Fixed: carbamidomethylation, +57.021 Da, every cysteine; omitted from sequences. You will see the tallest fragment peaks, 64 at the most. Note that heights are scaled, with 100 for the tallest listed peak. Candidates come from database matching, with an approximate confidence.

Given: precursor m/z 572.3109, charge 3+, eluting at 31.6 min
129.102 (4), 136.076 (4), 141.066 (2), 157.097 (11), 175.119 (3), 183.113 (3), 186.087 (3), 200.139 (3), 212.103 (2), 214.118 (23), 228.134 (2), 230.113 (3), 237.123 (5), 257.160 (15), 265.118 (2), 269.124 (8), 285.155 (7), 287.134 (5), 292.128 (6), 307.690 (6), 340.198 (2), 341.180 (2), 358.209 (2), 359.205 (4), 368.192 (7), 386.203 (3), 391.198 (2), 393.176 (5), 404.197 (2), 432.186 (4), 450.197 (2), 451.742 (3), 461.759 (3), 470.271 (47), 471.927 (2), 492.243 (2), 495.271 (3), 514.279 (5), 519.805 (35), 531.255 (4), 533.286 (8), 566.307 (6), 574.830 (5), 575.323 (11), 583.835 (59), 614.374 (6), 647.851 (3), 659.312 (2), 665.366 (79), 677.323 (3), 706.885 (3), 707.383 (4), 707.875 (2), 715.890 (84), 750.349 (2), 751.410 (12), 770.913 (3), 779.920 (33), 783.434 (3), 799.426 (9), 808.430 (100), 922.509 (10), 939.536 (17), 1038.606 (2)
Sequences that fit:
1) VGGATYQVPVEVRPSR (prob. 0.99)
Modifications: none
Monoisotopic mass: 1713.9162 Da
Precursor mass error: -3.1 ppm
Explained intensity: 92%
Stretches of unproven order: P9-E11, V12-R13, P14-S15
Matched peaks: 129.102: a(2), 136.076: imm Y, 157.097: b(2), 175.119: y(1), 186.087: GGA internal, 200.139: QV-CO internal, 212.103: GAT-H2O internal, 214.118: b(3), 228.134: QV internal, 230.113: GAT internal, 237.123: TY-CO internal, 257.160: a(4), 265.118: TY internal, 285.155: b(4), 287.134: GGAT internal, 292.128: YQ internal, 307.690: y(5)(2+), 358.209: a(5), 359.205: y(3), 368.192: b(5)-H2O, 386.203: b(5), 391.198: YQV internal, 393.176: TYQ internal, 461.759: y(8)-NH3(2+), 470.271: y(8)(2+), 492.243: TYQV internal, 519.805: y(9)(2+), 531.255: b(6)-H2O, 566.307: precursor-H2O(3+), 574.830: y(10)-H2O(2+), 575.323: y(10)-NH3(2+), 583.835: y(10)(2+), 614.374: y(5), 659.312: b(7)-H2O, 665.366: y(11)(2+), 677.323: b(7), 706.885: y(12)-H2O(2+), 707.383: y(12)-NH3(2+), 715.890: y(12)(2+), 751.410: y(13)(2+), 770.913: b(15)(2+), 779.920: y(14)(2+), 799.426: y(15)-H2O(2+), 808.430: y(15)(2+), 922.509: y(8)-NH3, 939.536: y(8), 1038.606: y(9)

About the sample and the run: Proteolysis was carried out with trypsin. Recorded with HCD fragmentation (instrument: LTQ Orbitrap Elite).